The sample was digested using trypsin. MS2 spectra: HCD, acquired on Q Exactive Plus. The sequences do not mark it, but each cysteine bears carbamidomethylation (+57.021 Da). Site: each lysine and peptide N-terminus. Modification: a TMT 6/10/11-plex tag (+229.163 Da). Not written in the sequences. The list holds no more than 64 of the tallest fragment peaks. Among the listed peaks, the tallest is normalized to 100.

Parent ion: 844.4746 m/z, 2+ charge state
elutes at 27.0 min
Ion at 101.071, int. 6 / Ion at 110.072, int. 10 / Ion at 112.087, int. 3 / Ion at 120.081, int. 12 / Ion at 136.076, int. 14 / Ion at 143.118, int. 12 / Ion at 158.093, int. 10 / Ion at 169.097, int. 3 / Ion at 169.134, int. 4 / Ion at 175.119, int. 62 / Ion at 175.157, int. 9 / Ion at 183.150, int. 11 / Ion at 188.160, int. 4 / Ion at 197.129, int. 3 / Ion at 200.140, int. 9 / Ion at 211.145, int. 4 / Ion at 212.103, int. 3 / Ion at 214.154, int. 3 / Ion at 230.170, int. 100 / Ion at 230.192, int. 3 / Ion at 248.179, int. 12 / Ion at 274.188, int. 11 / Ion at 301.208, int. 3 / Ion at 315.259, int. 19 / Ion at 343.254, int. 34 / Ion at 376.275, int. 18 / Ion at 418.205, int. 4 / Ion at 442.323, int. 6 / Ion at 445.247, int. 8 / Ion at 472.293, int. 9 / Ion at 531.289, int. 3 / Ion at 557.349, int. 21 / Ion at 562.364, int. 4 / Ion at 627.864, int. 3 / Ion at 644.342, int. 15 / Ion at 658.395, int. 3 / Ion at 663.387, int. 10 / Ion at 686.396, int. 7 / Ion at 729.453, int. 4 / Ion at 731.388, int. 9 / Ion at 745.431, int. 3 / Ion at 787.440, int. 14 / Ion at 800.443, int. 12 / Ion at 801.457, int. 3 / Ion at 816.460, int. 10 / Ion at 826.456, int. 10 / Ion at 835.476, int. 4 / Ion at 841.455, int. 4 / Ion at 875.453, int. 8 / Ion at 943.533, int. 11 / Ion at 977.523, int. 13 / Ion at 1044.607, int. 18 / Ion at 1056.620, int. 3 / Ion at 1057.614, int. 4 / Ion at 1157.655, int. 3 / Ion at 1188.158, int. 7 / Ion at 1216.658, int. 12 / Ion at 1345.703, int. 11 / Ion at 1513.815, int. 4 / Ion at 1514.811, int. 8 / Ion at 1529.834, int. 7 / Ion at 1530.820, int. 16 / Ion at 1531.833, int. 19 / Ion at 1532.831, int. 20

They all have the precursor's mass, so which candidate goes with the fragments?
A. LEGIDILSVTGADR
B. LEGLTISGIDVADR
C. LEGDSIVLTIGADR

C, namely LEGDSIVLTIGADR. Matched fragment ions of the b and y series: 7 for A, 6 for B and 15 for C.

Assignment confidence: confident
Fragment ions:
230.17	intact tag
175.12	y1+
343.25	b1+
315.26	a1+
1044.61	y10+
644.34	b4+
1216.66	y12+
943.53	b7+
1345.70	y13+
826.46	b6-H2O+
158.09	y1-NH3+
472.29	b2+
731.39	b5+
1514.81	b13+ isotope
1513.82	b13+
1057.61	b8+ isotope
835.48	precursor-H2O++
418.21	y4+
745.43	y7+
1056.62	b8+
531.29	y5+
112.09	imm. R-NH3
1157.66	b9+